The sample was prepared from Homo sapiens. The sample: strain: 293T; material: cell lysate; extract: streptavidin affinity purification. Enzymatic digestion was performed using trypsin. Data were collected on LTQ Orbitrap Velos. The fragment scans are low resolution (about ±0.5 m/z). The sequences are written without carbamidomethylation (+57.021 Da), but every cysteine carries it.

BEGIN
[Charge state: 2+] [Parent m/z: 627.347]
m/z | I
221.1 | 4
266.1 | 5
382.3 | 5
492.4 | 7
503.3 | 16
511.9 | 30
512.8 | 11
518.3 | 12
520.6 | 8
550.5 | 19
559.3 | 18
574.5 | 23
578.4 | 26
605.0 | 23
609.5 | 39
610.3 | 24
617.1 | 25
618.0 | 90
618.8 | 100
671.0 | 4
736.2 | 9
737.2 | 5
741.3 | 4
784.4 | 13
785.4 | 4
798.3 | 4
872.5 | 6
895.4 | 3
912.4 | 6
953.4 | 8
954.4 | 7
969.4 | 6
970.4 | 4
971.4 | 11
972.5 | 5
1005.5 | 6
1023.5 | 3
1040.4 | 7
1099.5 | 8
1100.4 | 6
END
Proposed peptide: NVQQHEK(+8)VQK(+8)
Estimated confidence: 0.90
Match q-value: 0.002
Protein: Nuclear pore complex protein Nup205 (NUP205, Q92621)
Residues: 60-69
Order taken from the database: N1-V2, H5-E6
Ions assigned:
618.8	prec-18^2
511.9	y8-18^2
550.5	b9^2
784.4	y6
518.3	y4
971.4	b8
736.2	b6
520.6	y8^2
1099.5	b9
953.4	b8-18
1040.4	y8
1100.4	b9 isotope
872.5	b7
912.4	y7
737.2	b6 isotope
972.5	b8 isotope
266.1	y2-17
382.3	y3
785.4	y6 isotope
1023.5	y8-17
895.4	y7-17